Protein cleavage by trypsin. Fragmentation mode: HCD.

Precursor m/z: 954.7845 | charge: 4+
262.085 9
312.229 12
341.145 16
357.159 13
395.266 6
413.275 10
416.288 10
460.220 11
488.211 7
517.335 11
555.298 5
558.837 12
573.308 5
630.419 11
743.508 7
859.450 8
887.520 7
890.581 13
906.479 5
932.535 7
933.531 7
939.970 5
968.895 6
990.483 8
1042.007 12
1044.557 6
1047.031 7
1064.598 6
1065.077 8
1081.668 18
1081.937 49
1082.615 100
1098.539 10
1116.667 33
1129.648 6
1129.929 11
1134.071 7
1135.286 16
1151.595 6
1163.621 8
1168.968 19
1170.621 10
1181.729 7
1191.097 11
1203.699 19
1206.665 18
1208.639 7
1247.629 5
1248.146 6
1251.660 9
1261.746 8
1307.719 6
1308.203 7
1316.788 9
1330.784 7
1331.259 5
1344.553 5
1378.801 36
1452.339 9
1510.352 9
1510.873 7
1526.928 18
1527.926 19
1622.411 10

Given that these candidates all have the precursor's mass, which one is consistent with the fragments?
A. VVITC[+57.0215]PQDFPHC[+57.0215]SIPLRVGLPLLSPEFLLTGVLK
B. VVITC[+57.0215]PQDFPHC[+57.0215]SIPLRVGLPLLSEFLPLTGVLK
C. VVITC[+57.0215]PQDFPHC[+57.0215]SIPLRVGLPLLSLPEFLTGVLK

Selected: A, VVITC[+57.0215]PQDFPHC[+57.0215]SIPLRVGLPLLSPEFLLTGVLK.

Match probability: 99%
Explained peaks:
416.288  y4+
517.335  y5+
630.419  y6+
743.508  y7+
890.581  y8+
1116.667  y10+
558.837  y10++
1203.699  y11+
1316.788  y12+
1526.928  y14+
1081.668  y20++
1181.729  y22++
1261.746  y23++
1378.801  y25++
1452.339  y26++
1622.411  y29++
1081.937  y29+++
1135.286  y30+++
1168.968  y31+++
1206.665  y32+++
312.229  b3+
413.275  b4+
573.308  b5+
395.266  b4-H2O+
555.298  b5-H2O+
262.085  internal TC[+57.0215]
341.145  internal PQD
1527.926  y14+ iso1